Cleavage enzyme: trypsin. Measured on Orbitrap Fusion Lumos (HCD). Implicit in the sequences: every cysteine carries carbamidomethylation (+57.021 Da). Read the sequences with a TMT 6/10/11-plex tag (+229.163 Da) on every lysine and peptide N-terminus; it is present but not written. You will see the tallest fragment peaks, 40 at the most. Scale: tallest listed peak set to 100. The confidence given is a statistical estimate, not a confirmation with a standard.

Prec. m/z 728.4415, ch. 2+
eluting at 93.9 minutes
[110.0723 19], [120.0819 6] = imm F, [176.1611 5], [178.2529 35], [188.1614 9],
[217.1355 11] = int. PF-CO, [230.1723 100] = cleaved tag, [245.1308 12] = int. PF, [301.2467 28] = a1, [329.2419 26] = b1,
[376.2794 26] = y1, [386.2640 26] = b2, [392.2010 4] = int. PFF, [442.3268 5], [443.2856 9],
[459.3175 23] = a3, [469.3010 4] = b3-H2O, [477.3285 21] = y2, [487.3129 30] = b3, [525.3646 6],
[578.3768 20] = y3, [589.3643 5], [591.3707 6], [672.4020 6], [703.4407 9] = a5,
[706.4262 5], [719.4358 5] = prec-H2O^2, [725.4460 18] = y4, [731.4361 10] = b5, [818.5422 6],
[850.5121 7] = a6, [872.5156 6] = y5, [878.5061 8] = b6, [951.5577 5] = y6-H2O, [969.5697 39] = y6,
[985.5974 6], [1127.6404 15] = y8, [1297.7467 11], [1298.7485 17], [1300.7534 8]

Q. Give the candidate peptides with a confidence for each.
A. VGTPFFTTK (confidence 99%)

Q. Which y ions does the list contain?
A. y1, y2, y3, y4, y5, y6 and y8.

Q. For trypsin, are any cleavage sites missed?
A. There are none.

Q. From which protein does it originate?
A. histidine kinase (Dhaf_1253, B8G195), residues 585 to 593.

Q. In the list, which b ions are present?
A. b1, b2, b3, b5 and b6.